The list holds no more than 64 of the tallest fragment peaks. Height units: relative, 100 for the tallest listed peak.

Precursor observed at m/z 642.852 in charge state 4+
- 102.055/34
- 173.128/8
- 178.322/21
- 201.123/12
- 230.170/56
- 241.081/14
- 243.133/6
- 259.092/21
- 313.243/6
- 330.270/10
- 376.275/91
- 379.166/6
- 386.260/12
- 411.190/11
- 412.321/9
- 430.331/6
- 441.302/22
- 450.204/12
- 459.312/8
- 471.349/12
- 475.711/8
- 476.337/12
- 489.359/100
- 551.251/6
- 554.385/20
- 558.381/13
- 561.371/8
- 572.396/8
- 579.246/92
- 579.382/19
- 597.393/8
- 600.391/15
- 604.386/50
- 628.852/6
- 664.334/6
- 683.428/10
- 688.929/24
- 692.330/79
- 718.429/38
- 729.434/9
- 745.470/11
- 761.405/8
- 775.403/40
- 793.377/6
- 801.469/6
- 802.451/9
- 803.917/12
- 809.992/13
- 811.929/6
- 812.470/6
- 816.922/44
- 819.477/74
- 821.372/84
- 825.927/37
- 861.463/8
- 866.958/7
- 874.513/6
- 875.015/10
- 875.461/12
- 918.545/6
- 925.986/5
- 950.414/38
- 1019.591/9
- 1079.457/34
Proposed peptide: [+229.1629]-C[+45.9877]AELEEELK[+229.1629]TVTNN[+0.9840]LK[+229.1629] - near certain
Calculated mass: 2567.3795 Da
Share of listed intensity explained: 86%
Bonds covered: 15 of 15
From protein: Tropomyosin alpha-1 chain (Tpm1, P58771)
Protein positions: 190-205
Organism: Mus musculus
Measured neutral mass: 2567.379 Da
Residues whose order the peaks leave open: none
Identified fragments: 102.055: imm E, 173.128: TV-CO internal, 201.123: TV internal, 230.170: tag ion, 241.081: EE-H2O internal, 243.133: EL internal, 259.092: EE internal, 376.275: y1, 379.166: b1, 441.302: K[+229.1629]T-H2O internal, 450.204: b2, 459.312: K[+229.1629]T internal, 471.349: y2-H2O, 489.359: y2, 551.251: a3, 554.385: LK[+229.1629]T-H2O internal, 558.381: K[+229.1629]TV internal, 572.396: LK[+229.1629]T internal, 579.246: b3, 600.391: ELK[+229.1629] internal, 604.386: y3, 664.334: a4, 688.929: y8^2, 692.330: b4, 718.429: y4, 729.434: EELK[+229.1629] internal, 745.470: y9^2, 775.403: b9^2, 793.377: a5, 801.469: y5-H2O, 802.451: y5-NH3, 809.992: y10^2, 816.922: b10-H2O^2, 819.477: y5, 821.372: b5, 825.927: b10^2, 874.513: y11^2, 875.015: y11^2 13C, 875.461: b11^2, 918.545: y6, 925.986: b12^2, 950.414: b6, 1019.591: y7, 1079.457: b7

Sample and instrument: This sample is of Mus musculus origin. The sample: strain: C57BL/6J; material: quadriceps muscle; extract: TiO2 phosphopeptide enrichment (acetyl-lysine flow-through); sex: female; mixed groups: young, aged, aged + Corylin, pooled reference. The protease here was trypsin. The spectra were recorded on Orbitrap Fusion Lumos.